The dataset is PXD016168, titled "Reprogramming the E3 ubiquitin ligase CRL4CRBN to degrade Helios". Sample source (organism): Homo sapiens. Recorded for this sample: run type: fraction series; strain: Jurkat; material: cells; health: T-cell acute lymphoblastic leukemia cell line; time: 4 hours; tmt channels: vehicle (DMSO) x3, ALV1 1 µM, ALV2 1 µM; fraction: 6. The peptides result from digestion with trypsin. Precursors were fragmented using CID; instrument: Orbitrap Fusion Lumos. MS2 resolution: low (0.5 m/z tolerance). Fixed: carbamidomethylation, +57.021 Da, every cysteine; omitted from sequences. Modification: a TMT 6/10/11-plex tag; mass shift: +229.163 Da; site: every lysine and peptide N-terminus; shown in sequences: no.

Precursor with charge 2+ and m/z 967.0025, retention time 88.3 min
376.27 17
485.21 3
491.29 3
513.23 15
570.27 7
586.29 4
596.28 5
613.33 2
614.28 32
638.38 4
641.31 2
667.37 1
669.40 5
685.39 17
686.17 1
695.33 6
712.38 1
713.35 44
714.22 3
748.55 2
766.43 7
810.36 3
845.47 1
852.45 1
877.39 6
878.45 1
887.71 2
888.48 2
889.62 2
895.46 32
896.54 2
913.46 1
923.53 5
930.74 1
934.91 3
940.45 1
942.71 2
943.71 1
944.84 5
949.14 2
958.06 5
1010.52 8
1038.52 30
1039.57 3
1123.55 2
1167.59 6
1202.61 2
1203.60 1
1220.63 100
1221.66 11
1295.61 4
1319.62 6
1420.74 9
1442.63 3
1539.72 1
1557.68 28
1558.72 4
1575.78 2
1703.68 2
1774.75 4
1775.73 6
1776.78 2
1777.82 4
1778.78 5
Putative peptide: N(-nh3)GETVPIDEQFDK (0.70)
Fragment ions: y(1) = 376.27, y(2) = 491.29, y(3) = 638.38, y(4) = 766.43, y(5) = 895.46, y(7) = 1123.55, y(8) = 1220.63, y(9) = 1319.62, y(10) = 1420.74, b(3) = 513.23, b(4) = 614.28, b(5) = 713.35, b(6) = 810.36, b(7) = 923.53, b(8) = 1038.52, b(9) = 1167.59, b(10) = 1295.61, b(11) = 1442.63, b(12) = 1557.68, y(5)-18 = 877.39, y(8)-18 = 1202.61, b(4)-18 = 596.28, b(5)-18 = 695.33, b(12)-18 = 1539.72, a(3) = 485.21, a(4) = 586.29, a(5) = 685.39, precursor-18^2 = 958.06, b(5) iso1 = 714.22, y(5) iso1 = 896.54, b(8) iso1 = 1039.57, y(8) iso1 = 1221.66, b(12) iso1 = 1558.72